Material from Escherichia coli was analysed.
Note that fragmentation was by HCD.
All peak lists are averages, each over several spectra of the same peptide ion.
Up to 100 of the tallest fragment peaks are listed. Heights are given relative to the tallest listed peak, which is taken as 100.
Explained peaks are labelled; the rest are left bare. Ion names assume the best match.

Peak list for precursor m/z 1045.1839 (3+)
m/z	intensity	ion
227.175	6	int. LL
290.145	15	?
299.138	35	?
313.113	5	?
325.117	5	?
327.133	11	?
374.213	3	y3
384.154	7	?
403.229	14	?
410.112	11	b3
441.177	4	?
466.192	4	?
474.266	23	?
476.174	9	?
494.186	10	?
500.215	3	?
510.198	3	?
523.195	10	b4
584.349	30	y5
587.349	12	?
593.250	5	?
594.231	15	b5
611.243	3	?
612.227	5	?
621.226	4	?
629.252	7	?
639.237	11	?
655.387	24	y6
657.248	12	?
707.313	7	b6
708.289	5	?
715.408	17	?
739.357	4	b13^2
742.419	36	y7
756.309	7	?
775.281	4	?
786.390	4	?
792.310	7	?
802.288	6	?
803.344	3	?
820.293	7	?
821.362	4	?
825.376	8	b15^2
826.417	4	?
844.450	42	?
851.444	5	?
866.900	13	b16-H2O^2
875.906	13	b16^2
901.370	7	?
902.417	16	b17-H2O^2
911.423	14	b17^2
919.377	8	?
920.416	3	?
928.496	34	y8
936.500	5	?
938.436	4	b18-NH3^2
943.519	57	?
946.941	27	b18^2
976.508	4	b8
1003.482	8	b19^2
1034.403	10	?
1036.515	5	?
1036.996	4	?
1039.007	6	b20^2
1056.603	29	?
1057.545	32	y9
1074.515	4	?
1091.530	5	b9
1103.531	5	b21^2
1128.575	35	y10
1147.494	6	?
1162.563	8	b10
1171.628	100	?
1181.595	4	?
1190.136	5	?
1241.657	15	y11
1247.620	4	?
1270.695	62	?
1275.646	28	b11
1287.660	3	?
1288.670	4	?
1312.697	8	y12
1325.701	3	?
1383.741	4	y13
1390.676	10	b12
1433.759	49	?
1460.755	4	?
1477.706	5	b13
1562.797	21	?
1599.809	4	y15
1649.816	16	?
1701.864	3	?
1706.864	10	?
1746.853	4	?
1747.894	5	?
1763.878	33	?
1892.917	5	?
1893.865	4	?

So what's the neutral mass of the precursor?
Take the m/z, subtract 1.00728, multiply what remains by 3, and you get 3132.530 Da.

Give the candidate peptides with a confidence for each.
C[Pyro-carbamidomethyl]HELALLRDALN[Deamidated]SGDTAALAEWSAPIQAR
Estimated confidence: 0.99

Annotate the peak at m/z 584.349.
What appears at m/z 584.349 is y5, namely the last 5 residues (PIQAR), charge 1+.

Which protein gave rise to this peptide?
5-methyltetrahydropteroyltriglutamate--homocysteine methyltransferase (metE, P25665), residues 353 to 381.